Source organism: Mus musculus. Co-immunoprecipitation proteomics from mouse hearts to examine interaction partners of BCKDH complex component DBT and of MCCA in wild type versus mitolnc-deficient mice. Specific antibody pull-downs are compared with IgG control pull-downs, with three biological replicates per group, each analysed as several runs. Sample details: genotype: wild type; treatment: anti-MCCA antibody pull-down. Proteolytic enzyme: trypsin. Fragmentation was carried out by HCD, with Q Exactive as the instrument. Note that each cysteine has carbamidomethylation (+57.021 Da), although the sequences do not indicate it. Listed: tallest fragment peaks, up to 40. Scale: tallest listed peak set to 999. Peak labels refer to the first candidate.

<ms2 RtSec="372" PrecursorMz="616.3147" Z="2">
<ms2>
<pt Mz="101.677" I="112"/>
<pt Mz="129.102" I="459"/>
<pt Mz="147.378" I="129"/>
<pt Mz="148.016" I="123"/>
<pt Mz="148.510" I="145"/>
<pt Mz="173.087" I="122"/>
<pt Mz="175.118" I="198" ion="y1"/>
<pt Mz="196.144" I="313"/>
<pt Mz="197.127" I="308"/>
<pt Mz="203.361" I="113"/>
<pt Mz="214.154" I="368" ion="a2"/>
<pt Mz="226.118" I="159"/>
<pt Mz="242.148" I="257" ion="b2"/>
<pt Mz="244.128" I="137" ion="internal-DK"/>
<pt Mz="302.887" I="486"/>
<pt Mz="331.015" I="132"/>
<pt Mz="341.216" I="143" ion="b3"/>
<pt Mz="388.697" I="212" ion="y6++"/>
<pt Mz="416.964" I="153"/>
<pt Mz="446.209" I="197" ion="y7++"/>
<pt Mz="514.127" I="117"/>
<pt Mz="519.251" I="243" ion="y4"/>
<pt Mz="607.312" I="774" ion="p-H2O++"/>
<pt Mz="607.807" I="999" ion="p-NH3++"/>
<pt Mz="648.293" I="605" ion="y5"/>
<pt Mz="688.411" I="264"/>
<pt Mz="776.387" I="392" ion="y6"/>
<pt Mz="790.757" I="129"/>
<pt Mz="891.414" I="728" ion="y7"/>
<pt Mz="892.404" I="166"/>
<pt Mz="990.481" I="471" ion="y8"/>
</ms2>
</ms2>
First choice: QLVDKETNER, confident
PTMs: none
Formula: C50H86N16O20
Share of listed intensity explained: 63%
Protein match: Desmoplakin (Dsp, E9Q557)
Order taken from the database: Q1-L2, T7-E9